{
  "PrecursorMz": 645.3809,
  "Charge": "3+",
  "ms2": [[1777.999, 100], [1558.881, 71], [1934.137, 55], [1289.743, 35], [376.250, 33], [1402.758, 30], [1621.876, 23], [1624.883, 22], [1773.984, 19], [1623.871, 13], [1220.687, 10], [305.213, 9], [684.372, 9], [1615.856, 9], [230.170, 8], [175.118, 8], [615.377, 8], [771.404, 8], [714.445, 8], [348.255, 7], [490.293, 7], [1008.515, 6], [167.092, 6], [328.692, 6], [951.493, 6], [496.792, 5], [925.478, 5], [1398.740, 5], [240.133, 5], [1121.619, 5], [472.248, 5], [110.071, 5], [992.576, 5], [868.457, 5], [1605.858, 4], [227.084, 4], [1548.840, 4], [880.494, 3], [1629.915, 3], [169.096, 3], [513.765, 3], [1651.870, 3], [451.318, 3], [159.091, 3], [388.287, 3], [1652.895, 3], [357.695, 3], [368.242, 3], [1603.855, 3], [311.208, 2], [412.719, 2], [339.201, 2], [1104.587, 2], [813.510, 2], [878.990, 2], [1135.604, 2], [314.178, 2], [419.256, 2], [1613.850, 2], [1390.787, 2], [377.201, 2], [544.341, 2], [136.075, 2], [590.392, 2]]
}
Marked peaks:
- y1, 175.12
- y3^2, 368.24
- y5, 992.58
- y5^2, 496.79
- y6, 1121.62
- y7, 1220.69
- y9, 1390.79
- y11, 1558.88
- b1, 376.25
- b3, 544.34
- b4, 615.38
- b5, 714.45
- b6, 813.51
- y2-17, 590.39
- y6-17, 1104.59
- a1, 348.26
- p, 1934.14
- internal PAA, 240.13
- internal PAAV, 339.20
- whole tag, 305.21
Putative IDs:
#1 [+304.2071]-APAAVVEQEQK[+304.2071]R, probability 0.99
Chemical formula: C72[13C]14H146N20[15N]4O25 | Theoretical neutral mass: 1933.1242 Da | Precursor error: -1.7 ppm | Explained intensity: 38% | Precursor neutral mass: 1933.121 Da | Order taken from the database: P2-A3, Q8-E9, Q10-K11

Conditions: The proteins underwent trypsin digestion. Mass spectrometer used: Orbitrap Exploris 480. Where isotope peaks gave a fragment's charge, it was converted to its singly charged m/z.